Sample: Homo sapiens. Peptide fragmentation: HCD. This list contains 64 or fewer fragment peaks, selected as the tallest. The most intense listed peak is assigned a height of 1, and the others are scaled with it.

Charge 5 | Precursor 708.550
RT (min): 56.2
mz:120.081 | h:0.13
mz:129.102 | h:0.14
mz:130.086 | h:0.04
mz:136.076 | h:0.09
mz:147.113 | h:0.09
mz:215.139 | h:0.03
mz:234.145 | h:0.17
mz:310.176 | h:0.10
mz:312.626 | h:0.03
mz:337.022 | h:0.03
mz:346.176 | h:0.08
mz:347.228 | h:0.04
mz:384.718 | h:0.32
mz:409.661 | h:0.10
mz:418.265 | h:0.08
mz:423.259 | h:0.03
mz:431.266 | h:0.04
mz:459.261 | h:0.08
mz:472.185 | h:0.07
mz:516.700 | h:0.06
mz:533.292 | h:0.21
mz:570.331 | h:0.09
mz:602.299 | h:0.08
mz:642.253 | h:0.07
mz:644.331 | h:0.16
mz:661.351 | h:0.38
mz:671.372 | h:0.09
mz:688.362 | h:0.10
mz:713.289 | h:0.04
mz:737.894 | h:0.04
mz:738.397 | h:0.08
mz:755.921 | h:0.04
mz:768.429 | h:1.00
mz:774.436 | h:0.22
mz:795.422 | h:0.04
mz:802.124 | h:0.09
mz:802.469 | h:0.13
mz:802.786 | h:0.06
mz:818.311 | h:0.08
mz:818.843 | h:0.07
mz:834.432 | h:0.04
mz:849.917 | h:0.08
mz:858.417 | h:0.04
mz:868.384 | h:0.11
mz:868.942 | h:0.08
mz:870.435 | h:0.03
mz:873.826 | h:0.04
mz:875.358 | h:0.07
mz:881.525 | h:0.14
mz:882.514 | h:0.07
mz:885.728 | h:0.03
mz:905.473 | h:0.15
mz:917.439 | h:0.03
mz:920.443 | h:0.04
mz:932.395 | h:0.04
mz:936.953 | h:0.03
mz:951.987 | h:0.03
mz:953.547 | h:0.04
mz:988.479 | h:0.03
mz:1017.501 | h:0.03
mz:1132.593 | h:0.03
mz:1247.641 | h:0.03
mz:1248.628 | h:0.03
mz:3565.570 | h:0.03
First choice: PVEVYESLPEELQ(deam)KC(cam)FDVKDVQMLQDAISK (55%) / PVEVYESLPEELQKC(cam)FDVKDVQMLQDAISK picked at isotope +1 (30%)
A deamidated peptide is hard to tell from a heavier isotope of the unmodified one.
Protein's organism: Homo sapiens
Neutral mass: 3537.714 Da
Peak labels under the best match:
147.113,y1 +K
234.145,y2 +S
347.228,y3 +I
418.265,y4 +A
533.292,y5 +D
661.351,y6 +Q
774.436,y7 +L
905.473,y8 +M
1132.593,y10 +VQ
1247.641,y11 +D
688.362,y12++ +K
737.894,y13++ +V
795.422,y14++ +D
868.942,y15++ +F
129.102,y1-H2O
130.086,y1-NH3
644.331,y6-NH3
120.081,imm F
136.076,imm Y